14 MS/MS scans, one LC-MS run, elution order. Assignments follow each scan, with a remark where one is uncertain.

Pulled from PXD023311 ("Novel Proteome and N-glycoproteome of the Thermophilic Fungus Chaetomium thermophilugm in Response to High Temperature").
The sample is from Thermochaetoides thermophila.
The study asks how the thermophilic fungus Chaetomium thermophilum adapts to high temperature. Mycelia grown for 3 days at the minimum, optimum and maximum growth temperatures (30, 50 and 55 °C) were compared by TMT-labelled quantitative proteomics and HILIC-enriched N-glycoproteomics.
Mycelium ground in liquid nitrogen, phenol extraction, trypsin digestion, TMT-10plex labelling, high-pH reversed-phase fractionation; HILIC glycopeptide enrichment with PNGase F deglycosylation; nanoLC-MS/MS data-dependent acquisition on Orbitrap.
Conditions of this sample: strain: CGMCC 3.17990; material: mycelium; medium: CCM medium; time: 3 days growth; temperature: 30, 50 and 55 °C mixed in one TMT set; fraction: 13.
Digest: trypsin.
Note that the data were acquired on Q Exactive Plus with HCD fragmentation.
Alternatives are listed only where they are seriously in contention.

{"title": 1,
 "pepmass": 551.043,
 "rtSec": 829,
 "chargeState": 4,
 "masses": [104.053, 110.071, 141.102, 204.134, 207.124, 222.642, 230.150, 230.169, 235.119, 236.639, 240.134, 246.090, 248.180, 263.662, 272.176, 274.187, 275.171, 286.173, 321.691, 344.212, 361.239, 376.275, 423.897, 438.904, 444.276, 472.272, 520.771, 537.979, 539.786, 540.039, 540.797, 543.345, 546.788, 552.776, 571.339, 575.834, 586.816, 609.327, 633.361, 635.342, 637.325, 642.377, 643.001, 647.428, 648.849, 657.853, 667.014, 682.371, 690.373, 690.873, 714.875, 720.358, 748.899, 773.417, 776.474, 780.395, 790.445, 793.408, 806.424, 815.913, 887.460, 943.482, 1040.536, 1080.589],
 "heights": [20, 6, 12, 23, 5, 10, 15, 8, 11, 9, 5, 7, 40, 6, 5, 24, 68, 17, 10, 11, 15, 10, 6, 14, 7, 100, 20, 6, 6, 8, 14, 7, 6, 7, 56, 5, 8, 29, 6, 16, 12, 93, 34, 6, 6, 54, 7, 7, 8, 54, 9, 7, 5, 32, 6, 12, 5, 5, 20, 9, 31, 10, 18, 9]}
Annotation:
104.053  Imm-M
110.071  Imm-H
207.124  internal PH-CO
230.169  tag ion
235.119  internal PH
246.090  internal MN
344.212  b1
376.275  y1
438.904  y9 3+
444.276  a2
472.272  b2
540.797  y7 2+
543.345  a3
546.788  p-NH3 4+
552.776  b8-NH3 2+
571.339  b3
609.327  y8 2+
642.377  b4
648.849  y9-H2O 2+
657.853  y9 2+
714.875  y10 2+
773.417  b5
780.395  y11 2+
815.913  y12 2+
887.460  b6
1080.589  y7
Interpretation: (tmt)-NQVAMNPHNTVFD(cam)AK(tmt) (50%); else (tmt)-NQVAMNPH(cam)NTVFDAK(tmt) (20%); else something else (30%)
Positional isomers that this scan does not fully resolve.
Precursor neutral mass: 2200.143 Da

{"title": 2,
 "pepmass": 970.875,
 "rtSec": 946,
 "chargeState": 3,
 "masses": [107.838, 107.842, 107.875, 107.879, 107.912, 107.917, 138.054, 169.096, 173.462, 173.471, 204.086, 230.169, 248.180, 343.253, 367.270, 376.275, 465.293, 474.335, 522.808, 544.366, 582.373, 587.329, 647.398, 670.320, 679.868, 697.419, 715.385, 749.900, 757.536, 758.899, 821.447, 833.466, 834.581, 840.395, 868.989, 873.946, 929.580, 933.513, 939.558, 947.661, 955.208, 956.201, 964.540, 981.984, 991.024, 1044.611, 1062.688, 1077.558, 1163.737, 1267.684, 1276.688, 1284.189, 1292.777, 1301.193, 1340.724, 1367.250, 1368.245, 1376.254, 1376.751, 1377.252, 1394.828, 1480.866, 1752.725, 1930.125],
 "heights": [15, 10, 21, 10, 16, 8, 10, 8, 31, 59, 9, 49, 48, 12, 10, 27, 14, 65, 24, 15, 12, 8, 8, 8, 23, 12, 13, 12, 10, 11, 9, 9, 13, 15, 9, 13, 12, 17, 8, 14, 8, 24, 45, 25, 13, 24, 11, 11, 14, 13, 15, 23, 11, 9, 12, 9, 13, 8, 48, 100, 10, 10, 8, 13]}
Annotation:
230.169  tag ion
343.253  b1
367.270  y2 2+
376.275  y1
465.293  b5 2+
474.335  y4 2+
522.808  b6 2+
582.373  y6 2+
587.329  b7 2+
679.868  b9 2+
697.419  y8 2+
715.385  b10 2+
749.900  b11-H2O 2+
757.536  b3
758.899  b11 2+
833.466  y11 2+
834.581  y3
868.989  y12 2+
873.946  b13 2+
929.580  b5
933.513  y13 2+
947.661  y4
964.540  p-H2O 3+
981.984  b15 2+
991.024  y14 2+
1044.611  b6
1062.688  y5
1163.737  y6
1267.684  b18 2+
1284.189  y18 2+
1292.777  y7
1340.724  b9-H2O
1480.866  y9
Interpretation: (tmt)-IGK(tmt)GDDEANASTETDLTK(tmt)K(tmt) as its M+1 isotope (99%)
Explained intensity: 50%
Backbone bonds with an ion: 16 of 18
From protein: Large ribosomal subunit protein uL3 (CTHT_0004490, G0RXW1)
Precursor neutral mass: 2909.603 Da (M+1 peak)

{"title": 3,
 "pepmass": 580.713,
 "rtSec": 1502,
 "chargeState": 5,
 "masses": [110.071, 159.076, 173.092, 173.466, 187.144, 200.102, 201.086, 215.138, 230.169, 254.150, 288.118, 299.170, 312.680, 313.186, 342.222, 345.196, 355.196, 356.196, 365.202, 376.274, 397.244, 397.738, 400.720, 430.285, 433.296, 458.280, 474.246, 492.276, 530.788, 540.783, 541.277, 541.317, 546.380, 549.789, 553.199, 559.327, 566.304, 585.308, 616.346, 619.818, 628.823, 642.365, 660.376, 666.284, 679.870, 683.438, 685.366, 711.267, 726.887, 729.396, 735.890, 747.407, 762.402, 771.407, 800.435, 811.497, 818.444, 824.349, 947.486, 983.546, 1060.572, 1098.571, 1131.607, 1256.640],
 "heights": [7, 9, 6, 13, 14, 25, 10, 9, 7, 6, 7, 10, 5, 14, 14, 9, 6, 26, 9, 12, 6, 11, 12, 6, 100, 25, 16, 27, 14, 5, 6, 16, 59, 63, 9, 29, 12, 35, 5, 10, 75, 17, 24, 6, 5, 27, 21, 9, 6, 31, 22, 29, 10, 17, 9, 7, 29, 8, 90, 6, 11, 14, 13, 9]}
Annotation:
110.071  Imm-H
159.076  internal SA
173.092  internal AT
187.144  internal IT-CO
200.102  internal AQ
201.086  internal AE
215.138  internal IT
230.169  tag ion
288.118  internal SAE
299.170  internal AQV
313.186  internal IAQ
342.222  y4 2+
345.196  b1
376.274  y1
397.738  y5-NH3 2+
430.285  a2
433.296  y2
458.280  b2
492.276  y7 2+
540.783  y8-H2O 2+
541.277  y8-NH3 2+
541.317  b3-H2O
546.380  y3
549.789  y8 2+
559.327  b3
585.308  y9 2+
619.818  y10-H2O 2+
628.823  y10 2+
642.365  b4-H2O
660.376  b4
683.438  y4
685.366  y11 2+
726.887  y12-H2O 2+
729.396  b5-H2O
735.890  y12 2+
747.407  b5
762.402  y13-H2O 2+
771.407  y13 2+
800.435  b6-H2O
811.497  y5
818.444  b6
947.486  b7
983.546  y7
1060.572  b8
1098.571  y8
1131.607  b9
1256.640  y10
Interpretation: (tmt)-DITTSAEIAQVATISAN(deam)GDQHIGK(tmt) (99%)
Explained intensity: 86%
Backbone bonds with an ion: 21 of 23
From protein: Mitochondrial heat shock protein 60-like protein (CTHT_0006080, G0RYB3)
Precursor neutral mass: 2898.529 Da

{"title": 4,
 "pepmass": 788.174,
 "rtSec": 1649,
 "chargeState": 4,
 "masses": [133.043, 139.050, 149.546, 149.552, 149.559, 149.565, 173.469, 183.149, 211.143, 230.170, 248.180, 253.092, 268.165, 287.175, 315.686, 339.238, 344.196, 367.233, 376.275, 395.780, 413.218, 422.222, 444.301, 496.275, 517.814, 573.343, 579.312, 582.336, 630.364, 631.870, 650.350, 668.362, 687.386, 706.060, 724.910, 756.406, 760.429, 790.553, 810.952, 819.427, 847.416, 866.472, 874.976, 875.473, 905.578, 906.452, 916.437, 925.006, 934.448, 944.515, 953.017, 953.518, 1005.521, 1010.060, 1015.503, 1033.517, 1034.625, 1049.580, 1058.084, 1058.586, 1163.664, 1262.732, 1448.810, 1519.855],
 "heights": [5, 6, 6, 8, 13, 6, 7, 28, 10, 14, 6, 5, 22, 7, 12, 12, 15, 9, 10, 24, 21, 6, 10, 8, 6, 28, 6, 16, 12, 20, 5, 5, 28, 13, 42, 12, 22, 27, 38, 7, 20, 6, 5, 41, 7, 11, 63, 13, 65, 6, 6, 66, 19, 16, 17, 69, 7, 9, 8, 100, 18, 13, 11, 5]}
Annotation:
133.043  Imm-C(cam)
183.149  internal PI-CO
211.143  internal PI
230.170  tag ion
268.165  internal PIG
367.233  internal VPIG
376.275  y1
395.780  y3 2+
444.301  b2
496.275  internal PIGVE
517.814  y5 2+
573.343  b3
582.336  y6 2+
630.364  b4
631.870  y7 2+
687.386  b5
706.060  y15 3+
724.910  y8 2+
760.429  y9 2+
790.553  y3
810.952  y10 2+
847.416  b6
866.472  y11-H2O 2+
875.473  y11 2+
905.578  y4
906.452  a7
916.437  b7-H2O
925.006  y12 2+
934.448  b7
944.515  y13-H2O 2+
953.518  y13 2+
1005.521  a8
1010.060  y14 2+
1015.503  b8-H2O
1033.517  b8
1034.625  y5
1049.580  y15-H2O 2+
1058.586  y15 2+
1163.664  y6
1262.732  y7
1448.810  y8
1519.855  y9
Interpretation: (tmt)-TLEGGC(cam)SVPIGVETAWVEEDGK(tmt)K(tmt) as its M+1 isotope (99%)
Explained intensity: 84%
Backbone bonds with an ion: 20 of 22
From protein: Porphobilinogen deaminase (CTHT_0027800, G0S786)
Precursor neutral mass: 3148.667 Da (M+1 peak)

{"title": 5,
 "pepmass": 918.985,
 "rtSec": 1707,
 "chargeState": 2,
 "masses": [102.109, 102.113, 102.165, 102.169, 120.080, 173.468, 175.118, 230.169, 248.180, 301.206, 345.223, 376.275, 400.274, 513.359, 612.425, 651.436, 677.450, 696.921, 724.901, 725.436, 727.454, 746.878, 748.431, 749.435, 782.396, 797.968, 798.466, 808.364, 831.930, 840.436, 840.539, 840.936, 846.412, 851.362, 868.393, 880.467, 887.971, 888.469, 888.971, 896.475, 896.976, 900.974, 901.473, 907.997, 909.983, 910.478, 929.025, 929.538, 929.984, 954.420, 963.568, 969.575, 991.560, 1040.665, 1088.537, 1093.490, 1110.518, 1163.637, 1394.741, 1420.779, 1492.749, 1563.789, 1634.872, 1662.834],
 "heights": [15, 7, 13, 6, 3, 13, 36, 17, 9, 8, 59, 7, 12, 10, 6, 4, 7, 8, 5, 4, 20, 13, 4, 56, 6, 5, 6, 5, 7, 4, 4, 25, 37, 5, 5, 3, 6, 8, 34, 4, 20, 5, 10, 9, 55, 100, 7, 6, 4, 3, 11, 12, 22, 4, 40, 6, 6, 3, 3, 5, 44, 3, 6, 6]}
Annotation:
175.118  y1
230.169  tag ion
301.206  b1
345.223  y3
400.274  b2
513.359  b3
612.425  b4
749.435  b5
846.412  y8
909.983  p-H2O 2+
910.478  p-NH3 2+
963.568  a7
991.560  b7
1088.537  y10
1492.749  b12
1563.789  b13
Interpretation: (tmt)-AVLVDLEPGTMDAVR with a sodium ion in place of a proton (+21.982 Da); the site is not settled (90%)
From protein: Tubulin beta chain (CTHT_0041050, G0SA54)
Precursor neutral mass: 1835.955 Da

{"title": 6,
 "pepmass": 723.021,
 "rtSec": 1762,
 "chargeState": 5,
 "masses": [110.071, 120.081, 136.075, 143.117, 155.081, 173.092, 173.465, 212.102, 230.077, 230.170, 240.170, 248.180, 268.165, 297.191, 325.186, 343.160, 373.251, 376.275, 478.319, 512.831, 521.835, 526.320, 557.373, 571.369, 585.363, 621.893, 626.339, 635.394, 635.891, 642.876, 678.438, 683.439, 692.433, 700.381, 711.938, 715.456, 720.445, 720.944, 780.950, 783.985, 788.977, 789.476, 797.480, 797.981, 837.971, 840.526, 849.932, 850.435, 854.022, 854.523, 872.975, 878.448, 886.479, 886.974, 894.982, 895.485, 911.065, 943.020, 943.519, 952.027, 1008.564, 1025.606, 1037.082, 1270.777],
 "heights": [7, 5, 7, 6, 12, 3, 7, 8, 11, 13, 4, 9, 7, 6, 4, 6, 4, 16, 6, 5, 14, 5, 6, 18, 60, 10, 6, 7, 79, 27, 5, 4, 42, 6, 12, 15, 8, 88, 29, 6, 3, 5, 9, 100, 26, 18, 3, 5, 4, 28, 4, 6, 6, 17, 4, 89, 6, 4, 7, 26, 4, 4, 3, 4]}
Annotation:
136.075  Imm-Y
155.081  internal GP
212.102  internal GPG
230.077  internal N(deam)N
230.170  tag ion
268.165  internal LGP
325.186  internal LGPG
343.160  internal LN(deam)N
373.251  b3 2+
376.275  y1
478.319  b5 2+
512.831  b6-H2O 2+
521.835  b6 2+
571.369  b7 2+
585.363  y8 2+
635.891  b8 2+
642.876  y9 2+
692.433  b9 2+
711.938  b10-H2O 2+
715.456  y4
720.944  b10 2+
780.950  y11 2+
788.977  b12-H2O 2+
789.476  b12-H2O 2+ M+1
797.981  b12 2+
837.971  y12 2+
854.523  b13 2+
886.479  y13-H2O 2+
886.974  y13-NH3 2+
895.485  y13 2+
911.065  b14 2+
943.020  y14-H2O 2+
943.519  y14-NH3 2+
952.027  y14 2+
1008.564  y15 2+
1025.606  b16 2+
1037.082  y16 2+
1270.777  b8
Interpretation: (tmt)-TGK(tmt)PLSVELGPGLLN(deam)NIYDGIQRPLEK(tmt) as its M+1 isotope (75%); else (tmt)-TGK(tmt)PLSVELGPGLLNN(deam)IYDGIQRPLEK(tmt) as its M+1 isotope (15%)
From protein: V-type proton ATPase catalytic subunit A (CTHT_0027860, G0S792)
Precursor neutral mass: 3610.069 Da (M+1 peak)

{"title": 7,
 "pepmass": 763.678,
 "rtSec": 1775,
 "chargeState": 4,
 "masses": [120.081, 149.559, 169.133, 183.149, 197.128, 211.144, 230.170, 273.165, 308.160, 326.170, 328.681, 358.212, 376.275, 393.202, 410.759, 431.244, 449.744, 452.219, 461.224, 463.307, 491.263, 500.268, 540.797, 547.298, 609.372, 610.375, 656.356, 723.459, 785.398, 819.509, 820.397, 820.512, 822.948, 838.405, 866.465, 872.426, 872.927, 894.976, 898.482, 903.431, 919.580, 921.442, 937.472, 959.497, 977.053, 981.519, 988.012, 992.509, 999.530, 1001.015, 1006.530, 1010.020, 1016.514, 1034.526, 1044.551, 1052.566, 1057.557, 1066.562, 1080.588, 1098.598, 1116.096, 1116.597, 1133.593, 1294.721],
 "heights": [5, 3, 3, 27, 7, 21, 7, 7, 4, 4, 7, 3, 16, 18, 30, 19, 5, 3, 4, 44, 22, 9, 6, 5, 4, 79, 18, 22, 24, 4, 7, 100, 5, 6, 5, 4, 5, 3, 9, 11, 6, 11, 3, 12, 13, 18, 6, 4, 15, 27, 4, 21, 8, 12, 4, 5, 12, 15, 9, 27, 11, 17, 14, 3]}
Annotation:
120.081  Imm-F
169.133  internal VP-CO
183.149  internal PL-CO
197.128  internal VP
211.144  internal PL
230.170  tag ion
358.212  internal PLF
376.275  y1
410.759  y5 2+
431.244  b2
463.307  y2
547.298  internal PVVGGH
610.375  y3
656.356  b4
723.459  y4
785.398  b5
820.512  y5
822.948  b14 2+
866.465  b15 2+
894.976  b16 2+
898.482  b6
919.580  y6
959.497  b17 2+
977.053  y17 2+
981.519  b7-H2O
999.530  b7
1001.015  b18-H2O 2+
1010.020  b18 2+
1057.557  b19-H2O 2+
1066.562  b19 2+
1080.588  b8-H2O
1098.598  b8
1116.096  b20 2+
1116.597  b20 2+ M+1
1294.721  b10
Interpretation: (tmt)-SNPQELTVPVVGGHSGETIVPLFSK(tmt) as its M+1 isotope (99%)
Explained intensity: 76%
Backbone bonds with an ion: 18 of 24
From protein: Malate dehydrogenase (CTHT_0070260, G0SHJ7)
Precursor neutral mass: 3050.683 Da (M+1 peak)

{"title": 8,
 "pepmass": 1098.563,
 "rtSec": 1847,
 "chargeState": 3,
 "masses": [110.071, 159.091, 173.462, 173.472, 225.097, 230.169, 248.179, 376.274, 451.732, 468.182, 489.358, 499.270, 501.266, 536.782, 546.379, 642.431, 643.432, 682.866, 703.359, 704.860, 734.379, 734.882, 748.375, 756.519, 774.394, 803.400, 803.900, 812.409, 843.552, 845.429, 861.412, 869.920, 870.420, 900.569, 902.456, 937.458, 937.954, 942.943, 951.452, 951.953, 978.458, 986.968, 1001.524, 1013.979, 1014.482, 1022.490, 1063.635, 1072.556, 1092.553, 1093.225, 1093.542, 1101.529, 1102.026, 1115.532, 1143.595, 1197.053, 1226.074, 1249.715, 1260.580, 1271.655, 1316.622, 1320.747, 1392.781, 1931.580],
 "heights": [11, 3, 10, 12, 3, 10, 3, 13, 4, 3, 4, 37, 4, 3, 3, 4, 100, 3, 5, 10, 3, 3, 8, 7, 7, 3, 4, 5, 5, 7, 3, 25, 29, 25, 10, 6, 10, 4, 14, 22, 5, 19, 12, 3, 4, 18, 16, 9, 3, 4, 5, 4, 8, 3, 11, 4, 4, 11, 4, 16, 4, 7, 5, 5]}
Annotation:
110.071  Imm-H
159.091  Imm-W
225.097  internal HS
230.169  tag ion
376.274  y1
468.182  internal HSQD
489.358  y2
499.270  b3
546.379  y3
643.432  y4
703.359  b5
704.860  b13 2+
748.375  b14 2+
756.519  y5
774.394  b6
803.400  b15-H2O 2+
803.900  b15-NH3 2+
812.409  b15 2+
843.552  y6
845.429  b7
861.412  b16-NH3 2+
869.920  b16 2+
870.420  b16 2+ M+1
900.569  y7
902.456  b8
942.943  b17-NH3 2+
951.452  b17 2+
951.953  b17 2+ M+1
978.458  b18-NH3 2+
986.968  b18 2+
1001.524  b9
1013.979  b19-NH3 2+
1014.482  b19-NH3 2+ M+1
1022.490  b19 2+
1063.635  y8
1072.556  b10
1092.553  p-NH3 3+
1115.532  b20 2+
1143.595  b11
1197.053  b21 2+
1249.715  y9
1260.580  b23-NH3 2+
1271.655  b12
1316.622  b24-H2O 2+
1320.747  y10
Interpretation: (tmt)-GPN(deam)GFAAGVAAQHSQDYAAWYGSIPGLK(tmt) as its M+1 isotope (90%)
Explained intensity: 84%
Backbone bonds with an ion: 24 of 27
From protein: Pyruvate dehydrogenase E1 component subunit beta, mitochondrial (CTHT_0006350, G0RYE0)
Precursor neutral mass: 3292.667 Da (M+1 peak)

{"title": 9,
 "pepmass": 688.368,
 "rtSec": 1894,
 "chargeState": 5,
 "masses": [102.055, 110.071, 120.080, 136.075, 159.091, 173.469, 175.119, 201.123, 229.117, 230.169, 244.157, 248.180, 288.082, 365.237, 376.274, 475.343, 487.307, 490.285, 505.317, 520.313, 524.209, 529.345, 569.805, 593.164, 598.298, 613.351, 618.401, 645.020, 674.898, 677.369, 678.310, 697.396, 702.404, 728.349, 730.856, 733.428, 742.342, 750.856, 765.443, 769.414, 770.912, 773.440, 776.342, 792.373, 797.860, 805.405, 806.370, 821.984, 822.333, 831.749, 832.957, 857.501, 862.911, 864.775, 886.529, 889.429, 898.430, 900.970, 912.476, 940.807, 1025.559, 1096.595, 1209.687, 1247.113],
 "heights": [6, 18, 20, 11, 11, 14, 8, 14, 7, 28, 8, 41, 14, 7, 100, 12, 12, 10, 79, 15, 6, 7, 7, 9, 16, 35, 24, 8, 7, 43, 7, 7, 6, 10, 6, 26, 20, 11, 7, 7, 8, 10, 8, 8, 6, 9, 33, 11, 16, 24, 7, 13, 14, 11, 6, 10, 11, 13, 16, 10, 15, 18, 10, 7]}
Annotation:
102.055  Imm-E
110.071  Imm-H
201.123  internal EV-CO
229.117  internal EV
230.169  tag ion
244.157  y2-H2O 2+
376.274  y1
487.307  y2-H2O
505.317  y2
598.298  b8 2+
618.401  y3
678.310  b9 2+
733.428  y4
742.342  b10 2+
765.443  y11 2+
797.860  b11-NH3 2+
806.370  b11 2+
821.984  y12 2+
831.749  b19 3+
857.501  y13 2+
862.911  b12 2+
864.775  b20 3+
889.429  b13-H2O 2+
898.430  b13 2+
940.807  b22 3+
1247.113  b19 2+
Interpretation: (tmt)-DDVH(cam)QSVQC(cam)QQLALALRDEVLDLEK(tmt) (50%); else (tmt)-D(cam)DVHQSVQC(cam)QQLALALRDEVLDLEK(tmt) (10%); else (tmt)-DD(cam)VHQSVQC(cam)QQLALALRDEVLDLEK(tmt) (10%); else something else (30%)
Positional isomers that this scan does not fully resolve.
Precursor neutral mass: 3436.804 Da

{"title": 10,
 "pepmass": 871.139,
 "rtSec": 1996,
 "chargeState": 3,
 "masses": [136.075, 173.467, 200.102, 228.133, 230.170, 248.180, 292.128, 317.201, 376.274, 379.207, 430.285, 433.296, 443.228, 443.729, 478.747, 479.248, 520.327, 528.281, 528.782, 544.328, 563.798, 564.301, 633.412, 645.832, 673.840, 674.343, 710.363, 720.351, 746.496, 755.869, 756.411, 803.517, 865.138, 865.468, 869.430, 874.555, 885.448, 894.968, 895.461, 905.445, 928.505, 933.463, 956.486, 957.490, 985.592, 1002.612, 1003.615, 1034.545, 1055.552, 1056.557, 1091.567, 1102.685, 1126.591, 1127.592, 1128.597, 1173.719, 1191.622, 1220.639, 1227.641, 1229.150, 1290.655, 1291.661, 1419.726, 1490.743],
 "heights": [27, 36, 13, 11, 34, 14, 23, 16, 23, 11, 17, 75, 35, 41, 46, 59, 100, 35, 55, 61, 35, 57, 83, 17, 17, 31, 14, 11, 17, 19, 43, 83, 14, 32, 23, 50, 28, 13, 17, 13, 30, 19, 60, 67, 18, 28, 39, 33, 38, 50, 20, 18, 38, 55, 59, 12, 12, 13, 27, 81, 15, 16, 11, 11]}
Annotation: none
Interpretation: not identified
Precursor neutral mass: 2610.395 Da

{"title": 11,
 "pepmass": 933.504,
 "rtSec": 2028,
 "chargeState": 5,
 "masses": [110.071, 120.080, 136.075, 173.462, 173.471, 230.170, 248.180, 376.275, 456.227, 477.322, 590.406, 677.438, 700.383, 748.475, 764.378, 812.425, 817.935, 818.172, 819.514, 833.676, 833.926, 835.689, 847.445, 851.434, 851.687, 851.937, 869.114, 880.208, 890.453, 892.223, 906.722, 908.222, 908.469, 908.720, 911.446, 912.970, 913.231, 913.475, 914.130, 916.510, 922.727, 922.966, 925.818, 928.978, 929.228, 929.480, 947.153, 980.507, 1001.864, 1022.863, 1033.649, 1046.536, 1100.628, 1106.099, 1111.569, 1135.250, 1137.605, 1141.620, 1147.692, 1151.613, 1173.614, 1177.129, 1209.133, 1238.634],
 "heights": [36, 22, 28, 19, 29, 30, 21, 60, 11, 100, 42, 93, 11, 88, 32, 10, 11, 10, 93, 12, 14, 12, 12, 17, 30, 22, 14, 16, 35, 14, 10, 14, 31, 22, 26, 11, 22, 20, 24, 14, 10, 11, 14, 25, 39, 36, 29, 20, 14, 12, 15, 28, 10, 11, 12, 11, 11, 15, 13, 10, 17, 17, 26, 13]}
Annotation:
110.071  Imm-H
120.080  Imm-F
136.075  Imm-Y
230.170  tag ion
376.275  y1
477.322  y2
590.406  y3
677.438  y4
700.383  b5-CH4SO
748.475  y5
764.378  b5
819.514  y6
847.445  b6-CH4SO
890.453  b20 3+
911.446  b6
914.130  b21 3+
916.510  internal PNK(tmt)FEA
947.153  b22 3+
1022.863  b24 3+
1033.649  y8
1046.536  b25 3+
1147.692  y9
1173.614  b17 2+
1209.133  b18 2+
Interpretation: (tmt)-M(ox)TGTQFYTAPNK(tmt)FEALAAHDAVVQAHGALNTLAASLTK(tmt) as its M+1 isotope (80%); else (tmt)-M(ox)TGTQFYTAPN(deam)K(tmt)FEALAAHDAVVQAHGALNTLAASLTK(tmt) (10%)
The 1 Da shift has two readings: isotope or deamidation.
From protein: fumarate hydratase (CTHT_0012530, G0S168)
Precursor neutral mass: 4662.484 Da (M+1 peak)

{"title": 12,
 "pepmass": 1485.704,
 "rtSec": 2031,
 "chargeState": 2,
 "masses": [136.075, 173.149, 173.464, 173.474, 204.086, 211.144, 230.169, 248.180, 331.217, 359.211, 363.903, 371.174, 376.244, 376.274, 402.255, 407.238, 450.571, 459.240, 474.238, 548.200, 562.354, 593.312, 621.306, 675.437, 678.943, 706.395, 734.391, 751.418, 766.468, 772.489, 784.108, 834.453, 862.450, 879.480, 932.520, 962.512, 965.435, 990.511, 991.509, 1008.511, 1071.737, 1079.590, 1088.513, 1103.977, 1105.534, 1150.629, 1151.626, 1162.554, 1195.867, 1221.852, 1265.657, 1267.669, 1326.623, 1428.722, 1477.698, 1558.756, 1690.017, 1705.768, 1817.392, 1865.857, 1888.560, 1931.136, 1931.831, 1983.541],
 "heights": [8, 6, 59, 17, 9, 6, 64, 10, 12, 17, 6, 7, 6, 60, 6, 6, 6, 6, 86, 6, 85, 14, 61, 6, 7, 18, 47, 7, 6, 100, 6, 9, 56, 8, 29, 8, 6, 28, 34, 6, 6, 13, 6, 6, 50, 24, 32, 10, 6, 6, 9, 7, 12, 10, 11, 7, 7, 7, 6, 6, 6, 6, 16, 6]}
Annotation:
136.075  Imm-Y
211.144  internal PI
230.169  tag ion
331.217  a1
359.211  b1
371.174  internal C(cam)PI
376.274  y1
474.238  b2
562.354  y2
593.312  a3
621.306  b3
675.437  y3
706.395  a4
734.391  b4
772.489  y4
834.453  a5
862.450  b5
932.520  y5
962.512  a6
990.511  b6
991.509  b6 M+1
1079.590  y6
1088.513  b7-NH3
1105.534  b7
1150.629  y7
1151.626  y7 M+1
1162.554  b8
1265.657  y8
1428.722  y9
Interpretation: (tmt)-EDFLQQN(deam)GYSEYDAFC(cam)PIWK(tmt) as its M+1 isotope (90%)
Explained intensity: 75%
Backbone bonds with an ion: 17 of 19
From protein: V-type proton ATPase catalytic subunit A (CTHT_0027860, G0S792)
Precursor neutral mass: 2969.393 Da (M+1 peak)

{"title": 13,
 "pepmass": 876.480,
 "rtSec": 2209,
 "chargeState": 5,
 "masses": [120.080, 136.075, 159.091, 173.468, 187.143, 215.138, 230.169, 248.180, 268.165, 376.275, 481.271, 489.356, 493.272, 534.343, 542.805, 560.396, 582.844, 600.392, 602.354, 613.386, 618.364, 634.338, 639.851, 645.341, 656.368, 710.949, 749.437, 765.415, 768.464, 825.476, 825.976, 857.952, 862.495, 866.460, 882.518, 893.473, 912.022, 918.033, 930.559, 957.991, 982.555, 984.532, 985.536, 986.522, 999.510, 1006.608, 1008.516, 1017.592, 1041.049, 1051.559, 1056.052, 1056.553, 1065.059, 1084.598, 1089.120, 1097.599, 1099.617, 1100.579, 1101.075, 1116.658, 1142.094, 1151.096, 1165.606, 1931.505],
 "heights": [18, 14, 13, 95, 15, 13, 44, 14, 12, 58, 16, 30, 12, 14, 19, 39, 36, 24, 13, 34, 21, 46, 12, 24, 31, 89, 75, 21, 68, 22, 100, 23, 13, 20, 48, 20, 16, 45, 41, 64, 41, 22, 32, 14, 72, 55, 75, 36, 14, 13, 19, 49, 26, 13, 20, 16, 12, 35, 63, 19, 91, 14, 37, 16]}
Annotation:
136.075  Imm-Y
187.143  internal TL-CO
215.138  internal TL
230.169  tag ion
376.275  y1
489.356  y2
560.396  y3
602.354  b4
645.341  internal DN(deam)GK(tmt)
710.949  y9 2+
765.415  b5
768.464  y10 2+
825.976  y11 2+
857.952  b14 2+
866.460  b6
882.518  y12 2+
893.473  b15 2+
918.033  y13 2+
957.991  b16 2+
982.555  y14 2+
999.510  b17-H2O 2+
1006.608  y7
1008.516  b17 2+
1056.052  b18-H2O 2+
1056.553  b18-H2O 2+ M+1
1065.059  b18 2+
1100.579  b19 2+
1101.075  b19 2+ M+1
1142.094  b20-H2O 2+
1151.096  b20 2+
1165.606  b9
Interpretation: (tmt)-GALMYTLADLVAEHAETLATIEALDN(deam)GK(tmt)PYSVALK(tmt) as its M+1 isotope (90%)
Explained intensity: 62%
Backbone bonds with an ion: 21 of 34
From protein: aldehyde dehydrogenase (NAD(+)) (CTHT_0024230, G0S5B6)
Precursor neutral mass: 4377.364 Da (M+1 peak)

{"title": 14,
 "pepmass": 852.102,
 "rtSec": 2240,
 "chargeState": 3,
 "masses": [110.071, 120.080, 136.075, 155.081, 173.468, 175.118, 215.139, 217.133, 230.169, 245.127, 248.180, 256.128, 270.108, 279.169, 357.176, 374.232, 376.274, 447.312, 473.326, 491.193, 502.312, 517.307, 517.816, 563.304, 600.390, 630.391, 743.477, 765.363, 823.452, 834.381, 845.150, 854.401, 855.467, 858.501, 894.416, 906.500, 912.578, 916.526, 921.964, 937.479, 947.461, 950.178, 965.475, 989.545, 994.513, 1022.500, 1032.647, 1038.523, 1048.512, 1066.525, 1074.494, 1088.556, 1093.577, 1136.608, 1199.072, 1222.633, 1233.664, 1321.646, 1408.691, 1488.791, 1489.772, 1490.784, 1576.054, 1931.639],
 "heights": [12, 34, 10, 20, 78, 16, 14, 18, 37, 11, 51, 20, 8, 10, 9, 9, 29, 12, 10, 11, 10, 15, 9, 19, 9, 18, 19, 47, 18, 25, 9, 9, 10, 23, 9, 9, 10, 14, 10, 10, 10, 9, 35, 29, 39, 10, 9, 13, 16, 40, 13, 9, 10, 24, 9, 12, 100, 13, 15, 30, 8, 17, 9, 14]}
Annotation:
120.080  Imm-F
155.081  internal PG
175.118  y1
215.139  internal IT
217.133  internal PF-CO
230.169  tag ion
245.127  internal PF
256.128  internal TPG
357.176  internal TPGT
491.193  internal PFMD
517.307  y5
563.304  b3
630.391  y6
743.477  y7
765.363  b5
834.381  b6-H2O
858.501  y8
937.479  a7
947.461  b7-H2O
965.475  b7
989.545  y9
1038.523  a8
1048.512  b8-H2O
1066.525  b8
1136.608  y10
1233.664  y11
1321.646  b11
1488.791  y14
Interpretation: (tmt)-AFDSN(deam)SITPGTPFMDILAASLR (98%)
Explained intensity: 56%
Backbone bonds with an ion: 12 of 21
From protein: 5'-3' exoribonuclease (CTHT_0008830, G0S058)
Precursor neutral mass: 2553.284 Da